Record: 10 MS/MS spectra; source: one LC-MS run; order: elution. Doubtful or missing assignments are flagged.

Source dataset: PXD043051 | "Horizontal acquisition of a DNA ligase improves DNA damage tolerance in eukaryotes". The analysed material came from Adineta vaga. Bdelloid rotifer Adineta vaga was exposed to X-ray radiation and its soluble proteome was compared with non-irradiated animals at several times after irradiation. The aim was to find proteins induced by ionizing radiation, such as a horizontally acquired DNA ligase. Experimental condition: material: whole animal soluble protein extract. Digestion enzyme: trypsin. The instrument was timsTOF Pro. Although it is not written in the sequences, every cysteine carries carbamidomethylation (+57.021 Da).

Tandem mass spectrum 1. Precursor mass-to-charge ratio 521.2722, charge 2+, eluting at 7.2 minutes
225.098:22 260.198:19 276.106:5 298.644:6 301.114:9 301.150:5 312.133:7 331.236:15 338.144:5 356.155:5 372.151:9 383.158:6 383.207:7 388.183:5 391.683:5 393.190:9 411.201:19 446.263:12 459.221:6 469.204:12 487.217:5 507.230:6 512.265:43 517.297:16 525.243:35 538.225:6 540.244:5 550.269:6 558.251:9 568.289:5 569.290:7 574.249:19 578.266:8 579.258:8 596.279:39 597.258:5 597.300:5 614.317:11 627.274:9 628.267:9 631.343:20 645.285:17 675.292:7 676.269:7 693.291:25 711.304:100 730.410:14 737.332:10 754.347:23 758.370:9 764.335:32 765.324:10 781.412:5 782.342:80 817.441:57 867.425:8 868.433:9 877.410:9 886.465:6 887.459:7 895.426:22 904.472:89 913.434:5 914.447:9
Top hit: HSSVNADALK, 0.99
Elemental formula: C43H72N14O16
Explained peaks: 260.198 y2 | 331.236 y3 | 446.263 y4 | 517.297 y5 | 631.343 y6 | 730.410 y7 | 817.441 y8 | 904.472 y9 | 225.098 b2 | 312.133 b3 | 411.201 b4 | 525.243 b5 | 596.279 b6 | 298.644 b6^2 | 711.304 b7 | 356.155 b7^2 | 782.342 b8 | 895.426 b9 | 614.317 y6-17 | 886.465 y9-18 | 887.459 y9-17 | 393.190 b4-18 | 507.230 b5-18 | 578.266 b6-18 | 579.258 b6-17 | 693.291 b7-18 | 764.335 b8-18 | 765.324 b8-17 | 383.158 b8-17^2 | 877.410 b9-18 | 383.207 a4 | 754.347 a8 | 512.265 precursor-18^2 | 301.114 NAD internal | 301.150 SVN internal | 372.151 NADA internal | 388.183 SSVN internal

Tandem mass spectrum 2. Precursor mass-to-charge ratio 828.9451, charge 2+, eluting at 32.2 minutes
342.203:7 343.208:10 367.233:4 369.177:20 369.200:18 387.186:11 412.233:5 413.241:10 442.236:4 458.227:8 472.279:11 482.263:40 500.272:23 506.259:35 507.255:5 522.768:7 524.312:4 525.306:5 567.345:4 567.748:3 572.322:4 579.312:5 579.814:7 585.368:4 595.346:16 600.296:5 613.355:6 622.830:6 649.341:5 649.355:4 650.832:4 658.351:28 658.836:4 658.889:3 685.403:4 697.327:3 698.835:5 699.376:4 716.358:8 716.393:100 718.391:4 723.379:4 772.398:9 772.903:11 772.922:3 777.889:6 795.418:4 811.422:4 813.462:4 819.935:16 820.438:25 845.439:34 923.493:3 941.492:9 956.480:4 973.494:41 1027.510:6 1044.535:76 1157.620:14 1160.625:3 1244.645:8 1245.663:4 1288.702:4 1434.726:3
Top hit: ILDASIAQEPIHHGR, 0.99
Elemental formula: C72H117N23O22
Explained peaks: 369.200 y3 | 506.259 y4 | 716.393 y6 | 845.439 y7 | 973.494 y8 | 1044.535 y9 | 522.768 y9^2 | 1157.620 y10 | 579.312 y10^2 | 1244.645 y11 | 622.830 y11^2 | 658.351 y12^2 | 772.398 y14^2 | 342.203 b3 | 413.241 b4 | 500.272 b5 | 613.355 b6 | 941.492 b9 | 1288.702 b12 | 699.376 y6-17 | 956.480 y8-17 | 1027.510 y9-17 | 649.341 y12-18^2 | 482.263 b5-18 | 595.346 b6-18 | 795.418 b8-17 | 923.493 b9-18 | 472.279 a5 | 819.935 precursor-18^2 | 820.438 precursor-17^2 | 387.186 LDAS internal | 772.903 y14^2 M+1

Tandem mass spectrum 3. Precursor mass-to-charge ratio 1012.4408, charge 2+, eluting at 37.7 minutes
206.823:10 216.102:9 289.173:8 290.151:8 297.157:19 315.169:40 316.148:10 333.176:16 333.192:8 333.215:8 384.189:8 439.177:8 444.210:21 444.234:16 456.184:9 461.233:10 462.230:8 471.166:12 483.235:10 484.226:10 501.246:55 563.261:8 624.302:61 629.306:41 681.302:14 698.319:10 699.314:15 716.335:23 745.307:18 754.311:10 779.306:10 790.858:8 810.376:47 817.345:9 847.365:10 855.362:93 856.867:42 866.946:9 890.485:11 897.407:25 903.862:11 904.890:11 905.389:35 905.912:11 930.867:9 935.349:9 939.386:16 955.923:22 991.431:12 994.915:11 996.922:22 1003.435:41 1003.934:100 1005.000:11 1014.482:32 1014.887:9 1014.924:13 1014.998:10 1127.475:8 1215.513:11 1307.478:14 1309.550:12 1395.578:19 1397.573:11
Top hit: NTVWQSGGCHSWYQDAK, 0.99
Elemental formula: C88H122N26O28S
Explained peaks: 333.176 y3 | 461.233 y4 | 624.302 y5 | 810.376 y6 | 897.407 y7 | 1395.578 y12 | 855.362 y14^2 | 904.890 y15^2 | 216.102 b2 | 315.169 b3 | 501.246 b4 | 629.306 b5 | 716.335 b6 | 1127.475 b10 | 903.862 b15^2 | 939.386 b16^2 | 316.148 y3-17 | 444.210 y4-17 | 297.157 b3-18 | 483.235 b4-18 | 484.226 b4-17 | 698.319 b6-18 | 699.314 b6-17 | 930.867 b16-17^2 | 1003.435 precursor-18^2 | 1003.934 precursor-17^2

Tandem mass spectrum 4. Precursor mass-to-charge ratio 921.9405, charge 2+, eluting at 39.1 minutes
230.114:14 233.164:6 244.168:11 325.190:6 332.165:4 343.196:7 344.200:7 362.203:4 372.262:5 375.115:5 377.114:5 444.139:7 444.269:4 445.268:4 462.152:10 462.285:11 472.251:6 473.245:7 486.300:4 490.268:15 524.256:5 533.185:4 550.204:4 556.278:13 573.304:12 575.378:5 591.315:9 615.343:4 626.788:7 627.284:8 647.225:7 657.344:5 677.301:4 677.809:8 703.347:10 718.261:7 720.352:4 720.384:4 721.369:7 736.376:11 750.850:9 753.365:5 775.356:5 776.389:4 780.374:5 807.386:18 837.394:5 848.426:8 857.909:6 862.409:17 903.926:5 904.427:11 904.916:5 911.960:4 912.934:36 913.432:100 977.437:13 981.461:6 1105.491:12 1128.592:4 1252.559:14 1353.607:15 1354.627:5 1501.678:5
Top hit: QTLFTFQDSCENKPK, 0.99
Elemental formula: C80H123N21O27S
Explained peaks: 244.168 y2 | 372.262 y3 | 486.300 y4 | 615.343 y5 | 862.409 y7 | 977.437 y8 | 1105.491 y9 | 1252.559 y10 | 626.788 y10^2 | 1353.607 y11 | 677.301 y11^2 | 750.850 y12^2 | 807.386 y13^2 | 857.909 y14^2 | 230.114 b2 | 343.196 b3 | 490.268 b4 | 591.315 b5 | 981.461 b8 | 325.190 b3-18 | 472.251 b4-18 | 473.245 b4-17 | 573.304 b5-18 | 720.384 b6-18 | 721.369 b6-17 | 848.426 b7-18 | 912.934 precursor-18^2 | 913.432 precursor-17^2 | 377.114 SCE internal | 627.284 y10^2 M+1

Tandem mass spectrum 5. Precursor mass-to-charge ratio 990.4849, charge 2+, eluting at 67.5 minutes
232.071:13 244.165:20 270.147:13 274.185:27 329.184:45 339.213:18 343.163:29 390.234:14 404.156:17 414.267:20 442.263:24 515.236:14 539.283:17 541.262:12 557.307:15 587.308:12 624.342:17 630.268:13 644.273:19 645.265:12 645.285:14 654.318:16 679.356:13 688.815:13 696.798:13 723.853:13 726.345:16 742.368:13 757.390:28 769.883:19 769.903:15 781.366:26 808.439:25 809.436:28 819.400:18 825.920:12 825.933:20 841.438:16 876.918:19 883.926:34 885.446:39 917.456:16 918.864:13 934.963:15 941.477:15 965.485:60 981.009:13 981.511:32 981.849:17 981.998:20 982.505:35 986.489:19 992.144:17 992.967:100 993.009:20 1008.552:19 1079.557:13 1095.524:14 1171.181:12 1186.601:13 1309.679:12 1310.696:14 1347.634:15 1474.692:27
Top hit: LNDWDKITSLCEFNPK, 0.65; or INDWDKITSLCEFNPK, 0.25
These differ only by I and L, which have the same mass.
Explained peaks, assuming the first: 244.165 y2 | 1095.524 y9 | 819.400 y13^2 | 876.918 y14^2 | 343.163 b3 | 644.273 b5 | 885.446 b7 | 986.489 b8 | 1186.601 b10

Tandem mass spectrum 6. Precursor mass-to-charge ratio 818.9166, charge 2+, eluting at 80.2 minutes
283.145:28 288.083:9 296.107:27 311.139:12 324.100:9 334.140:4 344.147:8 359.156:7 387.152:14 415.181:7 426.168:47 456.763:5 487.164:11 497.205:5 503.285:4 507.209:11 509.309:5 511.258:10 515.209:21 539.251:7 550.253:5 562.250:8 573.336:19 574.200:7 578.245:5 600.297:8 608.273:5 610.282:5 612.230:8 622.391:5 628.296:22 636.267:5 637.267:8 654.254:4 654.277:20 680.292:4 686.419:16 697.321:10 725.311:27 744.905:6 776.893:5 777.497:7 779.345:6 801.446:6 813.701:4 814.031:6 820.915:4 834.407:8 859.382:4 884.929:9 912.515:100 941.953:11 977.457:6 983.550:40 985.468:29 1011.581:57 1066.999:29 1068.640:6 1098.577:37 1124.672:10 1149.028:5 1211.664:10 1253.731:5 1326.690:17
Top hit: FYDLDAPEIGELVR, 0.99
Elemental formula: C75H113N17O24
Explained peaks: 573.336 y5 | 686.419 y6 | 912.515 y8 | 456.763 y8^2 | 983.550 y9 | 1098.577 y10 | 1211.664 y11 | 1326.690 y12 | 311.139 b2 | 426.168 b3 | 539.251 b4 | 654.277 b5 | 725.311 b6 | 636.267 b5-18 | 283.145 a2 | 511.258 a4 | 697.321 a6 | 344.147 DLD internal | 415.181 DLDA internal | 507.209 YDLD internal

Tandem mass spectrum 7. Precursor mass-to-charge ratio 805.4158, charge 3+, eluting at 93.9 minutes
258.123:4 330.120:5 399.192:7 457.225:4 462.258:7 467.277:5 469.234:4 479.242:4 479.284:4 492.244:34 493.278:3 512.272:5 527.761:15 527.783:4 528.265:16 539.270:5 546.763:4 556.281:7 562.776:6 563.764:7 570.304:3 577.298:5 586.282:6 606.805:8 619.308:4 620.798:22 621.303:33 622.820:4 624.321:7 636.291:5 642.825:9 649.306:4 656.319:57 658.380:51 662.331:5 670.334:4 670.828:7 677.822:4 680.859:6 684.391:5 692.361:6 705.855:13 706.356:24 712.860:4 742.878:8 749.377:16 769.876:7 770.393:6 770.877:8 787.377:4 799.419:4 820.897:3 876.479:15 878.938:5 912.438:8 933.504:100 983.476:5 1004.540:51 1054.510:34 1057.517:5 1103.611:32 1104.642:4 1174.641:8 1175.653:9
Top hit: GHCAPILYAAWAEAGAFPVGDLK, 0.90
Elemental formula: C112H164N28O30S
Explained peaks: 636.291 b6 | 749.377 b7 | 912.438 b8 | 983.476 b9 | 492.244 b9^2 | 1054.510 b10 | 527.761 b10^2 | 620.798 b11^2 | 656.319 b12^2 | 742.878 y15-18^2 | 528.265 b10^2 M+1 | 621.303 b11^2 M+1

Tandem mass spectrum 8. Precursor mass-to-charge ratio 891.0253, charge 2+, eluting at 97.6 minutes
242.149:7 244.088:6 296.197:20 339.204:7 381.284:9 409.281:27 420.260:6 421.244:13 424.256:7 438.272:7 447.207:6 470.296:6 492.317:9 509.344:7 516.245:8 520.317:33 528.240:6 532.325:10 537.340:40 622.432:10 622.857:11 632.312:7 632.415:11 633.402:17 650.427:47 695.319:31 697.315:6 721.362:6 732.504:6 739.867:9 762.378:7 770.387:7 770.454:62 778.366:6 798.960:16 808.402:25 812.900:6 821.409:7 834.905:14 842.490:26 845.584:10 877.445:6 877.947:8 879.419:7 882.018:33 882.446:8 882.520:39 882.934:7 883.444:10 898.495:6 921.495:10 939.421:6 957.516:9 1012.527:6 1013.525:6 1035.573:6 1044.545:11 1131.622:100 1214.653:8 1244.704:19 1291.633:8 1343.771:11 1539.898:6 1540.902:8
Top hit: QLPVVLPLLLPEMYR, 0.99
Elemental formula: C85H141N19O20S
Explained peaks: 695.319 y5 | 808.402 y6 | 921.495 y7 | 1131.622 y9 | 1244.704 y10 | 622.857 y10^2 | 1343.771 y11 | 1539.898 y13 | 770.454 y13^2 | 242.149 b2 | 339.204 b3 | 438.272 b4 | 537.340 b5 | 650.427 b6 | 420.260 b4-18 | 421.244 b4-17 | 520.317 b5-17 | 632.415 b6-18 | 633.402 b6-17 | 509.344 a5 | 622.432 a6 | 882.018 precursor-18^2 | 882.520 precursor-17^2 | 296.197 PVV internal | 409.281 LPVV internal | 1540.902 y13 M+1

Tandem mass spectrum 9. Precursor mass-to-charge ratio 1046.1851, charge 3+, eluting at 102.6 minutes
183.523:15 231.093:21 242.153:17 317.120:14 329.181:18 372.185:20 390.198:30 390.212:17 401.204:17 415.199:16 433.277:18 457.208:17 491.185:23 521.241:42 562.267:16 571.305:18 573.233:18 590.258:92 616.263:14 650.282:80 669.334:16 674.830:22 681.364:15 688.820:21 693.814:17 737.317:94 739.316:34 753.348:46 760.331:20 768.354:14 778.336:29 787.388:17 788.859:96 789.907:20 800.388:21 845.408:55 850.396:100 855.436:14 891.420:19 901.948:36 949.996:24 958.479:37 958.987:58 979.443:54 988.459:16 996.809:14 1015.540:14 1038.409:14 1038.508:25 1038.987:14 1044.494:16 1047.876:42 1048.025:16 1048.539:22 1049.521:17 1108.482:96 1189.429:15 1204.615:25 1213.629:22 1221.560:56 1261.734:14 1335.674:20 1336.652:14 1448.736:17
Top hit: FNDNVSTLEQLDEALILLEELSEMENK, 0.90
Elemental formula: C135H218N32O51S
Explained peaks: 390.198 y3 | 521.241 y4 | 650.282 y5 | 737.317 y6 | 850.396 y7 | 979.443 y8 | 1108.482 y9 | 1221.560 y10 | 491.185 b4 | 590.258 b5 | 778.336 b7 | 891.420 b8 | 372.185 y3-18 | 573.233 b5-17 | 760.331 b7-18

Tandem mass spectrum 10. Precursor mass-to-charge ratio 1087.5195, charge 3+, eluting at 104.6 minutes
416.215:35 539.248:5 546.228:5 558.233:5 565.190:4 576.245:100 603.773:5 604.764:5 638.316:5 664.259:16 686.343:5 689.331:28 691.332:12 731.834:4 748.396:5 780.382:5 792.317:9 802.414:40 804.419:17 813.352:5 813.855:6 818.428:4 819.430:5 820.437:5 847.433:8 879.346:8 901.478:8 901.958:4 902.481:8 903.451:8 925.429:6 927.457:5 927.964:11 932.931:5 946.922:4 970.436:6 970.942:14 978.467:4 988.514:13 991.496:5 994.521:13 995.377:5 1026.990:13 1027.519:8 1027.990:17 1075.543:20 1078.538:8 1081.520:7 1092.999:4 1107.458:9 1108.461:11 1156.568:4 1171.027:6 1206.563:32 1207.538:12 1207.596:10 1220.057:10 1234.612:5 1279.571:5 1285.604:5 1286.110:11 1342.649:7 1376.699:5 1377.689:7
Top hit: NYDGDVQSDIVAQGYGSLGLM[+15.9949]SSVLVCPDGK, 0.90
Elemental formula: C138H218N36O51S2
Explained peaks: 416.215 y4 | 576.245 y5 | 1027.990 y20^2 | 565.190 b5 | 664.259 b6 | 792.317 b7 | 879.346 b8 | 1107.458 b10 | 558.233 y5-18 | 1108.461 b10 M+1